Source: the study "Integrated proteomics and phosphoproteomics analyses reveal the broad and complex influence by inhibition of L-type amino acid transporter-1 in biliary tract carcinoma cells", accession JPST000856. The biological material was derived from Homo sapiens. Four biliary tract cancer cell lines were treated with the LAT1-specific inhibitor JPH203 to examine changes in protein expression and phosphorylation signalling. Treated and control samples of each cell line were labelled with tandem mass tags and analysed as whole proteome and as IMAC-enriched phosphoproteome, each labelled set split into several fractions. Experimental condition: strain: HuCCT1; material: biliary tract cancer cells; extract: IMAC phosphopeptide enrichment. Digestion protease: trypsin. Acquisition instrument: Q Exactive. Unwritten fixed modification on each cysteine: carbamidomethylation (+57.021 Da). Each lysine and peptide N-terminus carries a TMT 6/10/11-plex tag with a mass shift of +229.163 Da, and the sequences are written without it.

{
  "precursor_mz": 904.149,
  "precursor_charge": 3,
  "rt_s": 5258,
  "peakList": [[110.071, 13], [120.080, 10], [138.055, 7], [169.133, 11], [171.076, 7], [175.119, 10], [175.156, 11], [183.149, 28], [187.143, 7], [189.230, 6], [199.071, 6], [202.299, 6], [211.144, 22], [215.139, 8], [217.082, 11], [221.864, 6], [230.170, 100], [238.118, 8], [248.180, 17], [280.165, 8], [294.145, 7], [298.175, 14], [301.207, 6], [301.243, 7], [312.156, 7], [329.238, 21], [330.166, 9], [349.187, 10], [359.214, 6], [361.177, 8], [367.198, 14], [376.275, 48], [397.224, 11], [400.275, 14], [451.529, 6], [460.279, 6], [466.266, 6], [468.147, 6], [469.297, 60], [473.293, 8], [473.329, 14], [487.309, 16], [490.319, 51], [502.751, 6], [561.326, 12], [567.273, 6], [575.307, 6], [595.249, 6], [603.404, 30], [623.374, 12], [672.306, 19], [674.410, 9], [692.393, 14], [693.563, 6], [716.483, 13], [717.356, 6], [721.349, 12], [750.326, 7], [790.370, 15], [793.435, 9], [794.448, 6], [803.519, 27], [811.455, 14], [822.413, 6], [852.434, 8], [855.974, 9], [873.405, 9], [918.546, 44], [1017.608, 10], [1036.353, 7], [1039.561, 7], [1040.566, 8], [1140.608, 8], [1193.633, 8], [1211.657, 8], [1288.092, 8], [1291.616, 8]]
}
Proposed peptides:
  VAS[+79.9663]PGSTIDTAPLSSVDSLINK (secure, 99%)
Explained intensity: 62%; Backbone bonds with an ion: 11 of 21; Observed mass: 2709.425 Da; Order not shown by the fragments: P4-G5, S6-S15
Peak identities:
internal PL-CO	183.15
internal TI-CO	187.14
internal DT-H2O	199.07
internal PL	211.14
internal TI	215.14
internal DT	217.08
tag ion	230.17
internal PLS-H2O	280.17
internal PLS	298.18
a(1)	301.24
internal TID-H2O	312.16
b(1)	329.24
internal TID	330.17
y(1)	376.28
b(2)	400.28
b(3)-H3PO4	469.30
y(2)-NH3	473.29
y(2)	490.32
b(3)	567.27
y(3)	603.40
b(5)-H3PO4	623.37
y(4)	716.48
b(5)	721.35
b(6)-H2O	790.37
y(5)	803.52
b(7)-H3PO4	811.46
y(6)	918.55
y(7)	1017.61
b(9)-H3PO4	1039.56
b(9)-H3PO4 13C	1040.57
b(10)-H3PO4	1140.61
b(11)-H2O	1291.62